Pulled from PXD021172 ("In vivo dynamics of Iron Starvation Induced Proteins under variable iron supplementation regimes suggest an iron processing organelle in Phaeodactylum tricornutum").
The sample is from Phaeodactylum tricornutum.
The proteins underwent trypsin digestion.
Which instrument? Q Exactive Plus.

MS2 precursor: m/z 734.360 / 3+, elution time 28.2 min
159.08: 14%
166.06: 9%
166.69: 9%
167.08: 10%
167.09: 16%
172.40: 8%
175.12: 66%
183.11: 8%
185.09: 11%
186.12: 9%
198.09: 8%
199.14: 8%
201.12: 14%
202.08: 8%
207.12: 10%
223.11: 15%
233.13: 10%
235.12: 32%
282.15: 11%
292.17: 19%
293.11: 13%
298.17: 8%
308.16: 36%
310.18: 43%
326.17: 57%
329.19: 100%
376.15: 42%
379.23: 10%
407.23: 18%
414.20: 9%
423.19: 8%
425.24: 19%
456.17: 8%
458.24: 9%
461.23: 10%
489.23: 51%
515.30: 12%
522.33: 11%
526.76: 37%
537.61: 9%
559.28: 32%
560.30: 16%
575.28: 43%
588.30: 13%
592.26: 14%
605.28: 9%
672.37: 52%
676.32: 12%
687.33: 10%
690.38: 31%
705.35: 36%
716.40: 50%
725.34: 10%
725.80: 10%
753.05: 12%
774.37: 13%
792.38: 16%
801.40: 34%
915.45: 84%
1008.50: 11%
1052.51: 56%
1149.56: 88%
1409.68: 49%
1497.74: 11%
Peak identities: y1+ = 175.12, y3+ = 329.19, y4+ = 458.24, y5+ = 559.28, y6+ = 672.37, y7+ = 801.40, y8+ = 915.45, y12+ = 1409.68, b2+ = 292.17, b5+ = 592.26, b6+ = 705.35, b7+ = 792.38, b9+ = 1052.51, b9++ = 526.76, b10+ = 1149.56, b10++ = 575.28, b6-H2O+ = 687.33, b7-H2O+ = 774.37, int(SP-H2O) = 167.08, int(LS-H2O) = 183.11, int(SP) = 185.09, int(LS) = 201.12, int(PH-CO) = 207.12, int(PH) = 235.12, int(YE) = 293.11, int(LSP) = 298.17, int(EGNL) = 414.20
Best candidate: KYEGNLSPYPHNEITEPGR
Conf.: near certain
PTMs: none | Molecular formula: C97H145N27O32 | Calculated mass: 2200.0549 Da | Matched intensity: 58% | Bonds covered: 13 of 18 | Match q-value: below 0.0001 | From protein: Uncharacterized protein (PHATRDRAFT_35590, B7FYP7) | Location: 10-28